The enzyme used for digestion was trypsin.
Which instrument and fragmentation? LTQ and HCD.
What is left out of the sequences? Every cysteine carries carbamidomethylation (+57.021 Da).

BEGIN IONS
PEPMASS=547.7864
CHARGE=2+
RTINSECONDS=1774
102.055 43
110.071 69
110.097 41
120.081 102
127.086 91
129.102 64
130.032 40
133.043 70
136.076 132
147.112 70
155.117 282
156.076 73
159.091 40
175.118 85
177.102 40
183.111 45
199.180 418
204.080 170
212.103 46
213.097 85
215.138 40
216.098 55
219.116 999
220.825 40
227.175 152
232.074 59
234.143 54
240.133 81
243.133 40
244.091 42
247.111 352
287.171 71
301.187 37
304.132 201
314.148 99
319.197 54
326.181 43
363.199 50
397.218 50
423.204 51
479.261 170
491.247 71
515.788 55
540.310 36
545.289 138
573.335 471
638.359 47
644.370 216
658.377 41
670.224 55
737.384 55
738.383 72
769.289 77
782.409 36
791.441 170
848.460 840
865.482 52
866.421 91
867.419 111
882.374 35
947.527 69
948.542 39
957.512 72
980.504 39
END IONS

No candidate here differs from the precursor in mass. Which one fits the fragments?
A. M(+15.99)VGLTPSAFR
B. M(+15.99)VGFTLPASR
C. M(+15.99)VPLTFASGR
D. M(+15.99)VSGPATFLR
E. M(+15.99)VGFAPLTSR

Answer: E
Matched b and y ions stand at 6 for A, 7 for B, 4 for C, 4 for D and 10 for E.

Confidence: firm
What each peak is:
ion	m/z
imm. F	120.081
y1	175.118
b2-64	183.111
LT internal	215.138
a2	219.116
b3-64	240.133
b2	247.111
y5^2+	287.171
b3	304.132
y3	363.199
p-64^2+	515.788
y5	573.335
y6	644.370
y7	791.441
y8	848.460
y9	947.527